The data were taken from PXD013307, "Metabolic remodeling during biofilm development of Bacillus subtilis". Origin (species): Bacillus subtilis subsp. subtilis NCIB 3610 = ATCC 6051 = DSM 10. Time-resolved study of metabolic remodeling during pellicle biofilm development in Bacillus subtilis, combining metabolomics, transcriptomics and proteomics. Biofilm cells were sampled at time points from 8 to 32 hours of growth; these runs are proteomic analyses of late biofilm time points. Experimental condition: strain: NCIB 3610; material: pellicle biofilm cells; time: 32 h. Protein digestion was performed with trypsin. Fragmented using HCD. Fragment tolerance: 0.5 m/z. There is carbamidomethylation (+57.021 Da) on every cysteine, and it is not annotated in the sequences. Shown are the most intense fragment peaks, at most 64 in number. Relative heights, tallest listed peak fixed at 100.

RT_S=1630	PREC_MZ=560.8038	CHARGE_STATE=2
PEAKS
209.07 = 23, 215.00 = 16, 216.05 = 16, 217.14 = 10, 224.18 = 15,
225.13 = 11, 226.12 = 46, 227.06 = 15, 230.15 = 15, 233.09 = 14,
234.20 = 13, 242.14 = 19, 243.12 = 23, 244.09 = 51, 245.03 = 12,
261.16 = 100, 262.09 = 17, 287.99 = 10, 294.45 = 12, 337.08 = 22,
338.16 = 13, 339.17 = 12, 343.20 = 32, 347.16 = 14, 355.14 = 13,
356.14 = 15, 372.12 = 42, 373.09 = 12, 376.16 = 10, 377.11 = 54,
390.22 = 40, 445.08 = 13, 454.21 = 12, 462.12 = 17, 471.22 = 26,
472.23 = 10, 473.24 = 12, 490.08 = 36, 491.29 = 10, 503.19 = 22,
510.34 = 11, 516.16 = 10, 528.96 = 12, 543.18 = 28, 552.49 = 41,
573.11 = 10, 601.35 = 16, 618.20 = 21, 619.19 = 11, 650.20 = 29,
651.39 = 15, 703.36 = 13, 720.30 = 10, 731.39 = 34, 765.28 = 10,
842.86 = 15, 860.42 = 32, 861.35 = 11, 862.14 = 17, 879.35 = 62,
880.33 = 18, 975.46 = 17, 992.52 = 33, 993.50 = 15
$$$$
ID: KLNDFIENK, probability 99%
Mods: none
Chemical formula: C50H81N13O16
Calculated mass: 1119.5924 Da
Mass error: +0.6 ppm
Intensity explained: 49%
Cleavages seen: 7 of 8
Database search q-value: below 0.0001
Measured neutral mass: 1119.593 Da
Ion assignments:
mz,ion
261.16,y2
879.35,y7
244.09,y2-NH3
372.12,y3-H2O
390.22,y3
731.39,b6
992.52,y8
860.42,b7
650.20,y5
471.22,b4
243.12,y2-H2O
503.19,y4
618.20,b5
242.14,b2
880.33,y7 M+1
975.46,y8-NH3
993.50,y8 M+1
651.39,y5 M+1
356.14,b3
224.18,b2-H2O
454.21,b4-NH3
619.19,b5 M+1
765.28,y6
472.23,b4 M+1